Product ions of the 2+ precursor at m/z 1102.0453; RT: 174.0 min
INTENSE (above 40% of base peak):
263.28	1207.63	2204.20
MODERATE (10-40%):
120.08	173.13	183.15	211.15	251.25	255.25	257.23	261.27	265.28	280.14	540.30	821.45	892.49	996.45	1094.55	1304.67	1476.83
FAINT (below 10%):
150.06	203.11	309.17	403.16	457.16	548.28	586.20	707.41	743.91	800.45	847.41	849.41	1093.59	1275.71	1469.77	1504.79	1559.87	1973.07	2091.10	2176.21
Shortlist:
#1 [TMTpro]-LMSANASDLPLSIEC[Carbamidomethyl]FM, 0.99
Modifications: a TMTpro tag on the N-terminus and carbamidomethylation on C15
Calculated monoisotopic mass: 2202.0695 Da
Precursor error: +3.0 ppm
Bonds covered: 10 of 16
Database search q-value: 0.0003
Order not shown by the fragments: L1-A4, S7-D8, L11-S12, C15-F16
Peak assignments: {"1207.63": "b(9)", "996.45": "y(8)", "1094.55": "b(8)", "120.08": "imm. F", "1304.67": "b(10)", "821.45": "b(5)", "892.49": "b(6)", "540.30": "int. PLSIE", "1504.79": "b(12)", "457.16": "y(3)", "707.41": "b(4)", "586.20": "y(4)", "150.06": "y(1)", "403.16": "int. IEC[Carbamidomethyl]"}

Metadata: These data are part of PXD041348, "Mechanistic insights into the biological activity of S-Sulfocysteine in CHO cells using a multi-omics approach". Taxon: Cricetulus griseus. Experimental condition: run type: fraction series; strain: CHO-K1 GS; material: cells; extract: tryptic peptides, high pH reversed-phase fraction; fraction: fraction 3. For digestion, trypsin was used. The mass spectrometer was timsTOF Pro.